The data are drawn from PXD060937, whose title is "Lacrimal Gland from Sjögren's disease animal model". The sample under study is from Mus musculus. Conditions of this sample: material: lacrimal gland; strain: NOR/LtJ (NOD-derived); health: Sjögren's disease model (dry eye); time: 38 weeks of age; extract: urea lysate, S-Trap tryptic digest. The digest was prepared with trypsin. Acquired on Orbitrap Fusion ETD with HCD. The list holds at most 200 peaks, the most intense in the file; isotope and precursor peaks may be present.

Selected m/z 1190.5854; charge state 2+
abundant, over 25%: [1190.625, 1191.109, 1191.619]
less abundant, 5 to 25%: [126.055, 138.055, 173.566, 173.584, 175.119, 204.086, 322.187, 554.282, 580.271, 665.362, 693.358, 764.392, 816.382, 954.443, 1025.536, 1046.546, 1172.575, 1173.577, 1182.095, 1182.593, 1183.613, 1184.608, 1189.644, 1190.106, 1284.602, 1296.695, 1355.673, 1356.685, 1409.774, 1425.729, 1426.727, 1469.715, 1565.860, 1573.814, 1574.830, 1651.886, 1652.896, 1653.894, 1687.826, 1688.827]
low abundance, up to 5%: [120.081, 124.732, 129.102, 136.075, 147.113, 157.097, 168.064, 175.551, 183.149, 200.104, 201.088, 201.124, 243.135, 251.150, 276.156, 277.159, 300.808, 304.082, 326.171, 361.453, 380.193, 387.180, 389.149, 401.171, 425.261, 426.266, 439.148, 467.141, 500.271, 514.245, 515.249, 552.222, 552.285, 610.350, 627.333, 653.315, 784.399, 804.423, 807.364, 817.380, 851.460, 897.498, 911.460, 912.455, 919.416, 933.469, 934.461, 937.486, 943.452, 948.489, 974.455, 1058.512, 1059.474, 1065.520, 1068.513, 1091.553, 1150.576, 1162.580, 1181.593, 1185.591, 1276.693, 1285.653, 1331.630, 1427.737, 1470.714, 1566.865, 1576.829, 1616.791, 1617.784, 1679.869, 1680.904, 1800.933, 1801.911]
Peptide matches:
1. AELEHIAFNPSLVYLMDDFR	probable
Chemical formula: C109H162N26O32S | Mass error: -0.3 ppm | Intensity explained: 24% | Protein match: Collagen alpha-3(VI) chain (Col6a3, E9PWQ3) | Protein positions: 783-802 | Organism: Mus musculus | Order not shown by the fragments: A1-E2, L3-H5, P10-L12, V13-D18
Peak assignments: 120.081 (immonium F) | 136.075 (immonium Y) | 175.119 (y1+) | 201.088 (b2+) | 322.187 (y2+) | 380.193 (internal LEH) | 580.271 (b5+) | 653.315 (b12-NH3++) | 665.362 (a6+) | 693.358 (b6+) | 764.392 (b7+) | 784.399 (b14-NH3++) | 911.460 (b8+) | 912.455 (b8+ isotope) | 1058.512 (y8+) | 1181.593 (p-H2O++) | 1182.095 (p-NH3++) | 1182.593 (p-NH3++ isotope) | 1355.673 (y11+) | 1356.685 (y11+ isotope) | 1469.715 (y12+) | 1470.714 (y12+ isotope) | 1616.791 (y13+) | 1617.784 (y13+ isotope) | 1679.869 (b15-H2O+) | 1687.826 (y14+) | 1688.827 (y14+ isotope) | 1800.933 (y15+)